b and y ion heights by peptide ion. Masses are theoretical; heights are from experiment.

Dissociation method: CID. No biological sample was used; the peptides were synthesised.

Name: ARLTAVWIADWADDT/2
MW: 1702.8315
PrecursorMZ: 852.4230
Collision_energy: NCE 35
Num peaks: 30
341.230 1 b3
350.119 2 y3
421.157 7 y4
442.277 5 b4
456.277 1 b8^2+
491.795 1 b9^2+
513.314 12 b5
549.309 1 b10^2+
607.236 17 y5
612.383 86 b6
642.348 6 b11^2+
677.867 8 b12^2+
722.263 17 y6
735.380 10 b13^2+
792.894 96 b14^2+
793.300 96 y7
798.462 55 b7
906.384 28 y8
911.546 100 b8
982.583 62 b9
1092.463 63 y9
1097.610 44 b10
1191.532 8 y10
1262.569 3 y11
1283.690 35 b11
1354.727 18 b12
1363.616 1 y12
1469.754 4 b13
1476.701 2 y13
1584.781 1 b14

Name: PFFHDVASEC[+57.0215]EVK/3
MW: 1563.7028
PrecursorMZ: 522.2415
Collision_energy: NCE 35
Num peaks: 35
188.116 1 y3^2+
245.128 8 b2
246.181 15 y2
265.132 9 b4^2+
268.131 1 y4^2+
322.645 100 b5^2+
332.652 2 y5^2+
372.179 70 b6^2+
375.224 3 y3
376.168 9 y6^2+
407.698 50 b7^2+
411.687 10 y7^2+
451.214 9 b8^2+
461.221 4 y8^2+
515.735 1 b9^2+
529.256 3 b4
535.254 21 y4
587.264 8 y10^2+
595.750 7 b10^2+
644.283 34 b5
660.272 47 b11^2+
660.798 47 y11^2+
664.297 18 y5
709.806 11 b12^2+
734.332 29 y12^2+
743.351 12 b6
751.329 71 y6
814.388 13 b7
822.366 84 y7
901.420 2 b8
921.435 12 y8
1030.463 2 b9
1036.462 4 y9
1173.521 1 y10
1190.494 1 b10

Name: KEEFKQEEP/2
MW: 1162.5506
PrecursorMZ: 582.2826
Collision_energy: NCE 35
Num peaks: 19
245.113 3 y2
258.145 7 b2
374.156 2 y3
387.187 14 b3
389.193 2 y6^2+
395.708 3 b6^2+
460.230 5 b7^2+
502.214 11 y4
518.235 7 y8^2+
524.751 100 b8^2+
534.256 28 b4
630.309 4 y5
662.351 20 b5
777.378 11 y6
790.409 7 b6
906.420 13 y7
919.452 14 b7
1035.463 20 y8
1048.495 41 b8

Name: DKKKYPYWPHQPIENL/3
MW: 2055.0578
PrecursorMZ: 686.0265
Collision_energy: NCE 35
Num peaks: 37
244.129 3 b2
246.145 5 y2
332.195 1 b5^2+
372.224 2 b3
375.187 2 y3
380.721 1 b6^2+
462.253 5 b7^2+
474.251 1 y8^2+
488.271 1 y4
500.319 3 b4
555.293 39 b8^2+
567.291 4 y9^2+
585.324 15 y5
603.819 2 b9^2+
663.382 8 b5
672.348 12 b10^2+
697.349 1 y11^2+
713.383 3 y6
736.378 42 b11^2+
760.435 1 b6
778.880 2 y12^2+
784.904 5 b12^2+
841.446 53 b13^2+
842.928 14 y13^2+
850.442 4 y7
905.967 100 b14^2+
906.975 37 y14^2+
923.499 2 b7
947.495 10 y8
1109.578 3 b8
1133.574 1 y9
1206.631 1 b9
1296.637 1 y10
1343.690 1 b10
1393.690 1 y11
1471.748 1 b11
1556.753 1 y12

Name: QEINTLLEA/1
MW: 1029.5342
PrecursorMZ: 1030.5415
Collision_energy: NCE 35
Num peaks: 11
371.193 8 b3
445.266 1 y4
485.235 5 b4
546.313 2 y5
586.283 14 b5
660.356 6 y6
699.367 47 b6
773.440 5 y7
812.451 39 b7
902.483 1 y8
941.494 100 b8

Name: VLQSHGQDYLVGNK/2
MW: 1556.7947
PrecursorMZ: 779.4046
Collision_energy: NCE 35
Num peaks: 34
261.156 4 y2
318.177 35 y3
341.218 6 b3
375.698 1 b7^2+
417.246 25 y4
428.250 3 b4
433.212 3 b8^2+
497.254 1 y9^2+
514.743 3 b9^2+
530.330 15 y5
565.783 35 y10^2+
571.285 4 b10^2+
609.299 20 y11^2+
620.820 2 b11^2+
622.331 8 b6
649.330 1 b12^2+
673.328 27 y12^2+
693.393 61 y6
706.352 2 b13^2+
729.870 30 y13^2+
750.389 12 b7
808.420 15 y7
865.416 54 b8
936.479 12 y8
993.500 100 y9
1028.480 26 b9
1130.559 35 y10
1141.564 45 b10
1217.591 41 y11
1240.632 70 b11
1297.654 11 b12
1345.650 4 y12
1411.696 9 b13
1458.734 1 y13

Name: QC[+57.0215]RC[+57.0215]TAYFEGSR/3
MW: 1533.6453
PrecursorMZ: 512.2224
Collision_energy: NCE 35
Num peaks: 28
160.090 1 y3^2+
175.119 6 y1
262.151 6 y2
298.145 18 y5^2+
303.118 3 b4^2+
319.172 51 y3
353.642 8 b5^2+
379.677 46 y6^2+
389.160 54 b6^2+
415.196 8 y7^2+
445.198 2 b3
448.215 86 y4
470.692 40 b7^2+
544.226 21 b8^2+
545.735 2 y9^2+
595.283 100 y5
605.228 1 b4
608.747 23 b9^2+
623.785 10 y10^2+
637.258 8 b10^2+
703.801 7 y11^2+
706.276 1 b5
758.347 91 y6
777.313 16 b6
829.384 5 y7
930.432 1 y8
940.376 10 b7
1087.445 1 b8

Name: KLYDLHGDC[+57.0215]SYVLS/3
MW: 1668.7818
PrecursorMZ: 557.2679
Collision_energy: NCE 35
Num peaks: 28
203.128 1 b3^2+
219.134 5 y2
242.186 1 b2
317.184 1 b5^2+
318.202 1 y3
385.713 1 b6^2+
405.250 1 b3
414.224 1 b7^2+
471.738 1 b8^2+
481.266 1 y4
519.221 2 y9^2+
520.277 5 b4
551.753 9 b9^2+
568.298 1 y5
575.763 1 y10^2+
595.269 1 b10^2+
633.277 1 y11^2+
633.361 1 b5
676.801 11 b11^2+
726.335 63 b12^2+
728.328 1 y6
771.351 1 y13^2+
782.877 100 b13^2+
827.441 1 b7
843.355 1 y7
900.377 1 y8
942.468 1 b8
1352.594 1 b11